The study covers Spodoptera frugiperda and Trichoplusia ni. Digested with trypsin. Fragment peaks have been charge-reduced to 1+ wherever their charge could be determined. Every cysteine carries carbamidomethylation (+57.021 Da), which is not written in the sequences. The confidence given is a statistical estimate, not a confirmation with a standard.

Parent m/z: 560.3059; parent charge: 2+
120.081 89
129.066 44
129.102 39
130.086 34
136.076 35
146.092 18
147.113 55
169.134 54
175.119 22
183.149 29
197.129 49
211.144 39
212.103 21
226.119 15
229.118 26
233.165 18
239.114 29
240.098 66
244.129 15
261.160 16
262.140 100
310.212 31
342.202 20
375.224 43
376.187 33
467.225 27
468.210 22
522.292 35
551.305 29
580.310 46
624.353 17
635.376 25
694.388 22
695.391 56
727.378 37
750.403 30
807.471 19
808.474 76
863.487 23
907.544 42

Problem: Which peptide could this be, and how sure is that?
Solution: QQLDLFIDK (99%)

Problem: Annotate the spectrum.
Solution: {"imm(F)": 120.081, "y1-H2O": 129.102, "y1-NH3": 130.086, "y1": 147.113, "int. LD": 229.118, "int. LF-CO": 233.165, "b2-H2O": 239.114, "b2-NH3": 240.098, "y2-H2O": 244.129, "int. LF": 261.160, "y2": 262.140, "int. LDL": 342.202, "y3": 375.224, "int. DLF": 376.187, "b4-H2O": 467.225, "b4-NH3": 468.210, "y4": 522.292, "precursor-H2O++": 551.305, "b5-H2O": 580.310, "y5": 635.376, "b6-H2O": 727.378, "y6": 750.403, "y7": 863.487}

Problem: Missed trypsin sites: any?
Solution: Zero missed sites.

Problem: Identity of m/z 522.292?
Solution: The annotation at m/z 522.292 is y4, which stands for the last 4 residues (FIDK), charge 1+.

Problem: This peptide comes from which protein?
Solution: Protein-lysine N-trimethyltransferase SMYD5 (LOC118276354, A0A2H1VJK9, Spodoptera frugiperda), residues 258 to 266; it is shared, with other genes numbering 1.

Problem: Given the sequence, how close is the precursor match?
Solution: The mass error is +0.1 ppm, as the calculated m/z is 560.3059.